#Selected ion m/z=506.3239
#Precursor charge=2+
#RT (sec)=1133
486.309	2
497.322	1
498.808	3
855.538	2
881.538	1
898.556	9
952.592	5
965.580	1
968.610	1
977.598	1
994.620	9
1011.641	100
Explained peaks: 855.538 y8; 497.322 precursor-H2O^2; 1011.641 precursor
Call: RPLRGAKTL
Estimated confidence: 0.60
Precursor neutral mass: 1010.633 Da

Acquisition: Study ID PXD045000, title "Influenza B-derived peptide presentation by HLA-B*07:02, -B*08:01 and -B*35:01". Sample organism: Homo sapiens. The sample: strain: C1R.B*07:02; material: B-lymphoblastoid cells; genotype: transfected with HLA-B*07:02; treatment: uninfected; extract: HLA class I peptides immunopurified with W6/32 antibody; fraction: pool 9. A protease was not used on the sample before the peptides were measured. Note that the instrument was Q Exactive.